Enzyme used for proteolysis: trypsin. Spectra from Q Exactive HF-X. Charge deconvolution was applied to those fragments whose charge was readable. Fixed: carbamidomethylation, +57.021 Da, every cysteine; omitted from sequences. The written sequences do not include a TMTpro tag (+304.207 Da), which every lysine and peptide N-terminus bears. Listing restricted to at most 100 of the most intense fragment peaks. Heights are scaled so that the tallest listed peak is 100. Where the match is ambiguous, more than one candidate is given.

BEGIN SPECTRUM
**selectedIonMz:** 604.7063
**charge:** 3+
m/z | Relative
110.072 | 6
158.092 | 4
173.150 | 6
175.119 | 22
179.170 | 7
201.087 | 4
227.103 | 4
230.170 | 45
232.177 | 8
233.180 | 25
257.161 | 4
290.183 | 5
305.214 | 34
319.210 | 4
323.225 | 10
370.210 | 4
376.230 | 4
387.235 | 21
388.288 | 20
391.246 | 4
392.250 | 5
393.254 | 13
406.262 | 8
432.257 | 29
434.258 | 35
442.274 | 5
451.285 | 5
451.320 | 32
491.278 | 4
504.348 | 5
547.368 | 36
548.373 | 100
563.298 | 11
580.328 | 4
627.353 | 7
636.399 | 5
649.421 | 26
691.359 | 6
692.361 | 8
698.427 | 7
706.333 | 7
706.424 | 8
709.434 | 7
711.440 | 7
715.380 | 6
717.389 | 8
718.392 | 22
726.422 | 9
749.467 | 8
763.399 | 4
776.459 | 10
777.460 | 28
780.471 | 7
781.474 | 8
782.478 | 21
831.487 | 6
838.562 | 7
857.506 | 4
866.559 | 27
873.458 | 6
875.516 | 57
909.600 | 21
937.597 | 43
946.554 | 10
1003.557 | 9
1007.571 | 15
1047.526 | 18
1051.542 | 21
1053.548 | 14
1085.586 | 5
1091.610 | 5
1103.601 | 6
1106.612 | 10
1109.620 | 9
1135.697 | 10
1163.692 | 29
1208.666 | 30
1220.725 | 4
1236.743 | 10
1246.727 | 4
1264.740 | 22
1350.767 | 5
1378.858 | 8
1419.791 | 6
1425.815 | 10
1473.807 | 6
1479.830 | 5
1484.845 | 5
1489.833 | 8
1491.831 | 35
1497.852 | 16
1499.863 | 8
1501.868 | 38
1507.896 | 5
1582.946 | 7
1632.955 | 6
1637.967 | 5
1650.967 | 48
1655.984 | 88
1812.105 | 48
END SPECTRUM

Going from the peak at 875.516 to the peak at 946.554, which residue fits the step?
The two peaks differ by 71.038; this matches alanine (A), residue mass 71.037.

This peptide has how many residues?
The peptide is 8 residues long.

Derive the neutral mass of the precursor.
1811.097 Da, found by subtracting 1.00728 from the m/z and multiplying the difference by 3.

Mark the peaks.
451.320,y1
548.373,y2
649.421,y3
875.516,y5
946.554,y6
1378.858,y7
434.258,b1
866.559,b2
937.597,b3
1163.692,b5
1264.740,b6
857.506,y5-H2O
1246.727,b6-H2O
406.262,a1
838.562,a2
909.600,a3
1135.697,a5
1236.743,a6
1812.105,precursor
305.214,cleaved tag

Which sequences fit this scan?
EKAPETPK (high, 99%)

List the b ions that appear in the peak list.
b1, b2, b3, b5 and b6.

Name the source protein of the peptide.
Nucleophosmin (NPM1, A0A9F2WFV9), residues 233 to 240.

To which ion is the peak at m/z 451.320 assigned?
The peak at m/z 451.320 is the ion y1, which here means the last residue (K), charge 1+.

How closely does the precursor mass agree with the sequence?
Theory gives m/z 604.7064; the error is then -0.2 ppm.